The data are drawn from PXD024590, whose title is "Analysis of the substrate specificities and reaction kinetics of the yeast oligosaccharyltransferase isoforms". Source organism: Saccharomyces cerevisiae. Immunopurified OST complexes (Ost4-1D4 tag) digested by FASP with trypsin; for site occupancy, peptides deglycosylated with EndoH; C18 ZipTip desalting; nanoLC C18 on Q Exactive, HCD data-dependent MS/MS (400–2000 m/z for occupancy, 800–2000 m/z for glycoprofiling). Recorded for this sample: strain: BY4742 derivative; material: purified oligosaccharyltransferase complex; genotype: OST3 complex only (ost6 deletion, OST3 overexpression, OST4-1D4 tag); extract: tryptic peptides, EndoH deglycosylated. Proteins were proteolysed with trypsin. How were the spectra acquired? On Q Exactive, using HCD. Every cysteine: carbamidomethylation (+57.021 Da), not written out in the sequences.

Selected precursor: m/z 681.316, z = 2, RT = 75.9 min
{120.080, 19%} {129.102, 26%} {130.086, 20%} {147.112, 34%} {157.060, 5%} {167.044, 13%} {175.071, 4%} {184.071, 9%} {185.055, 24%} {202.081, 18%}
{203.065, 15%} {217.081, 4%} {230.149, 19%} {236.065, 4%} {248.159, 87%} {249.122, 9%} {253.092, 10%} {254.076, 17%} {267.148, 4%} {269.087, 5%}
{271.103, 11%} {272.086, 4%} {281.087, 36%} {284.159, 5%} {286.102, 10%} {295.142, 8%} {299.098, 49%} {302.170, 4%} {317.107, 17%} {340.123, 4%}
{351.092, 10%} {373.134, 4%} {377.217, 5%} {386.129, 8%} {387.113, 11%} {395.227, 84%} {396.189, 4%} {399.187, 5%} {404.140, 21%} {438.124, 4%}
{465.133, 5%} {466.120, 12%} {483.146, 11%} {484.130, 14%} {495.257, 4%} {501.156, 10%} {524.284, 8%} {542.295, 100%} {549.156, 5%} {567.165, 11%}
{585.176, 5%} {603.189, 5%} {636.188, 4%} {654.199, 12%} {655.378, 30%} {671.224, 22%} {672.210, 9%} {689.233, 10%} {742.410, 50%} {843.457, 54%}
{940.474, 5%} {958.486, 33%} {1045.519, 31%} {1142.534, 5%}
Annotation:
* 147.11 = y1 +K
* 248.16 = y2 +T
* 395.23 = y3 +F
* 542.30 = y4 +F
* 655.38 = y5 +I
* 742.41 = y6 +S
* 843.46 = y7 +T
* 958.49 = y8 +D
* 1045.52 = y9 +S
* 203.07 = b2 +[Formyl]-SS
* 317.11 = b3 +N
* 404.14 = b4 +S
* 129.10 = y1-H2O
* 130.09 = y1-NH3
* 230.15 = y2-H2O
* 377.22 = y3-H2O
* 524.28 = y4-H2O
* 940.47 = y8-H2O
* 1142.53 = y10-NH3
* 185.06 = b2-H2O
* 299.10 = b3-H2O
* 386.13 = b4-H2O
* 387.11 = b4-NH3
* 501.16 = b5-H2O
* 603.19 = b6-NH3
* 689.23 = b7-H2O
* 175.07 = a2
* 184.07 = int SN-H2O
* 202.08 = int SN
* 217.08 = int DT
* 249.12 = int FT
* 267.15 = int FF-CO
* 284.16 = int TSI-H2O
* 295.14 = int FF
* 302.17 = int TSI
* 396.19 = int FFT
* 495.26 = int SIFF
* 120.08 = imm. F
Best candidate: [Formyl]-SSNSDTSIFFTK - 85%
Mods: formylation on the N-terminus
Monoisotopic mass: 1360.6147 Da
Matched intensity: 77%
Bonds covered: 10 of 11
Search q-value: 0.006
From protein: Dolichyl-diphosphooligosaccharide--protein glycosyltransferase subunit 3 (OST3, P48439)
Protein positions: 99-110
Neutral mass: 1360.617 Da
Order not shown by the fragments: S1-S2